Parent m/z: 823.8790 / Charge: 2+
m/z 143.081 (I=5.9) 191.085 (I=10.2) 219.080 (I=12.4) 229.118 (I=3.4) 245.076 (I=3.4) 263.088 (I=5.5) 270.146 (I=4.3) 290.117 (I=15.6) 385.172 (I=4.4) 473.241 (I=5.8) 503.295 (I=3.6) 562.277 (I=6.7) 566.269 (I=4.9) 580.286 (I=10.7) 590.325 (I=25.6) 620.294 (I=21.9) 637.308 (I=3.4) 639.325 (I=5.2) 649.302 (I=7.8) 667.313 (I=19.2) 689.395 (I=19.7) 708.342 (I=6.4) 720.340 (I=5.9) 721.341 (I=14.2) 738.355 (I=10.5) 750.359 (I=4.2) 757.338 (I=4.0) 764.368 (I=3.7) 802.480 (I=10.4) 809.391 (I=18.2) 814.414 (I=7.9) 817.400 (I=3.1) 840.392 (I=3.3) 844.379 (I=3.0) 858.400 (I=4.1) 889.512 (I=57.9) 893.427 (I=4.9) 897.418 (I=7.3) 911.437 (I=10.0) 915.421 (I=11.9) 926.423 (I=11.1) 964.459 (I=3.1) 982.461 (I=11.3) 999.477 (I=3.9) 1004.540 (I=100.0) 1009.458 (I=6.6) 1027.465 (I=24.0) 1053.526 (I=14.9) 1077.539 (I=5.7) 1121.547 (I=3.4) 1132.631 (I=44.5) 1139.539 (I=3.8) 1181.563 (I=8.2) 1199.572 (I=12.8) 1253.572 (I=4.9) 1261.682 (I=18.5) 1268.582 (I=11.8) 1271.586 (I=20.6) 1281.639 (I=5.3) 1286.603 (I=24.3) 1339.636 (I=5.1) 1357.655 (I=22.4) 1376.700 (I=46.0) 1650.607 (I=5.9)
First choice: SMAASGNLGHTPFLDE
Estimated confidence: 99%
PTMs: none; Chemical formula: C70H107N19O25S; Monoisotopic mass: 1645.7406 Da; Explained intensity: 31%; Backbone bonds with an ion: 11 of 15; Source protein: Cytochrome b-c1 complex subunit 2, mitochondrial (Uqcrc2, Q9DB77); Residues: 437-452; Neutral mass: 1645.743 Da; Cleavage: one end was not made by the enzyme
Fragment assignments:
m/z 143.081 (I=5.9)[?] 191.085 (I=10.2)[a2] 219.080 (I=12.4)[b2] 229.118 (I=3.4)[?] 245.076 (I=3.4)[y2-18] 263.088 (I=5.5)[y2] 270.146 (I=4.3)[?] 290.117 (I=15.6)[b3] 385.172 (I=4.4)[?] 473.241 (I=5.8)[internal PFLD] 503.295 (I=3.6)[?] 562.277 (I=6.7)[?] 566.269 (I=4.9)[?] 580.286 (I=10.7)[?] 590.325 (I=25.6)[?] 620.294 (I=21.9)[y5] 637.308 (I=3.4)[?] 639.325 (I=5.2)[?] 649.302 (I=7.8)[?] 667.313 (I=19.2)[?] 689.395 (I=19.7)[?] 708.342 (I=6.4)[?] 720.340 (I=5.9)[?] 721.341 (I=14.2)[y6] 738.355 (I=10.5)[?] 750.359 (I=4.2)[b15^2] 757.338 (I=4.0)[?] 764.368 (I=3.7)[?] 802.480 (I=10.4)[?] 809.391 (I=18.2)[?] 814.414 (I=7.9)[?] 817.400 (I=3.1)[?] 840.392 (I=3.3)[y7-18] 844.379 (I=3.0)[?] 858.400 (I=4.1)[y7] 889.512 (I=57.9)[?] 893.427 (I=4.9)[?] 897.418 (I=7.3)[y8-18] 911.437 (I=10.0)[?] 915.421 (I=11.9)[y8] 926.423 (I=11.1)[b10] 964.459 (I=3.1)[?] 982.461 (I=11.3)[?] 999.477 (I=3.9)[?] 1004.540 (I=100.0)[?] 1009.458 (I=6.6)[b11-18] 1027.465 (I=24.0)[b11] 1053.526 (I=14.9)[?] 1077.539 (I=5.7)[?] 1121.547 (I=3.4)[?] 1132.631 (I=44.5)[?] 1139.539 (I=3.8)[?] 1181.563 (I=8.2)[y11-18] 1199.572 (I=12.8)[y11] 1253.572 (I=4.9)[b13-18] 1261.682 (I=18.5)[?] 1268.582 (I=11.8)[y12-18] 1271.586 (I=20.6)[b13] 1281.639 (I=5.3)[?] 1286.603 (I=24.3)[y12] 1339.636 (I=5.1)[y13-18] 1357.655 (I=22.4)[?] 1376.700 (I=46.0)[?] 1650.607 (I=5.9)[?]

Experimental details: The sample material stems from Mus musculus. Experimental condition: strain: CBB6F1; material: mandible (dentary); genotype: wild type; treatment: post-mortem at 21 °C; time: 24 h post-mortem. The protease here was trypsin. Data acquired on Q Exactive.